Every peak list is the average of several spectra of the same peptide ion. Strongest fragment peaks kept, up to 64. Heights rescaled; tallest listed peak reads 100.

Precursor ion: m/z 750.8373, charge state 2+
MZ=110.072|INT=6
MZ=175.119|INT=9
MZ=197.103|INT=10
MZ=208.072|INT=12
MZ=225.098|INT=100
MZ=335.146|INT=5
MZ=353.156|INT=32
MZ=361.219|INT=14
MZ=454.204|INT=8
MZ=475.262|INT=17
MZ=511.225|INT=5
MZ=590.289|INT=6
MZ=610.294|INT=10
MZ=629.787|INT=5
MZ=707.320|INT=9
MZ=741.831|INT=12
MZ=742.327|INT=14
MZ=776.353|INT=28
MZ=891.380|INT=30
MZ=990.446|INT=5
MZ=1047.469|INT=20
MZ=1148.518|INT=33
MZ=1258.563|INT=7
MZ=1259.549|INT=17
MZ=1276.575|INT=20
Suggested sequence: SHQTGVN(deam)GEN(deam)NSVR
Assignment confidence: medium, 80%
Runners-up: SHQTGVN(deam)GENN(deam)SVR - very low, 20%
The doubt is over which residue is modified.
Protein: Antigen 43 (flu, P39180); Residues: 732-745; Protein's organism: Escherichia coli
Fragment annotation (best match): {"b2": 225.098, "y11": 1148.518, "b3": 353.156, "y8": 891.380, "y7": 776.353, "y12": 1276.575, "y10": 1047.469, "y4": 475.262, "y12-NH3": 1259.549, "p-NH3++": 742.327, "y3": 361.219, "p-H2O++": 741.831, "a2": 197.103, "b6": 610.294, "y1": 175.119, "y13++": 707.320, "b4": 454.204, "y12-H2O": 1258.563, "immonium H": 110.072, "y5": 590.289, "b5": 511.225, "y9": 990.446, "y12-H2O++": 629.787, "b3-H2O": 335.146}

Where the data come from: The analysed material came from Escherichia coli. Acquired with HCD fragmentation.